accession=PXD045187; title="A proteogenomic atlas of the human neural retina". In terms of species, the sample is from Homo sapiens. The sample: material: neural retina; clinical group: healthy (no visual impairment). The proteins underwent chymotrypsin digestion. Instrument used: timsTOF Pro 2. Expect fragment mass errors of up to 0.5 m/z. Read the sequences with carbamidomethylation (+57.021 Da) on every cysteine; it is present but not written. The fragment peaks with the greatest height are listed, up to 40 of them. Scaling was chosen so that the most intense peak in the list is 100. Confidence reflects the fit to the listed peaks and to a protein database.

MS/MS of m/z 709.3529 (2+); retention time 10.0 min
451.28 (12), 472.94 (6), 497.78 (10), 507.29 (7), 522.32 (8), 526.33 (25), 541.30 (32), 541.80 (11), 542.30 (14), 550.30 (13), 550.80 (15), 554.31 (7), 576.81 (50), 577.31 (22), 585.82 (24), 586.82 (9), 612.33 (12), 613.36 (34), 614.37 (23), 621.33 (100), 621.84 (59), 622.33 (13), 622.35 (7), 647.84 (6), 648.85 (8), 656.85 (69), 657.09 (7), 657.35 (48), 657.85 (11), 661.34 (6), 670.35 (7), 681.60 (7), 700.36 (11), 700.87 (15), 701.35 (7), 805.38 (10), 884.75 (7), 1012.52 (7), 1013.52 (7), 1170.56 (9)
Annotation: 621.33: y7, 805.38: y9 +PS, 526.33: b5, 613.36: b6 +S, 1012.52: b10, 550.30: b11^2 +S, 1170.56: b12 +A, 585.82: b12^2, 656.85: b14^2 +AA, 700.36: precursor-H2O^2
Candidate: RGQLASPSSQSAAAS 0.99
Modifications: none; Chemical formula: C56H96N20O23; Calculated monoisotopic mass: 1416.6957 Da; Explained intensity: 40%; Backbone bonds with an ion: 7 of 14; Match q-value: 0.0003; Protein's organism: Homo sapiens; Peptide ends: one end was not made by the enzyme; Residues whose order the peaks leave open: R1-A5, P7-S8, S9-Q10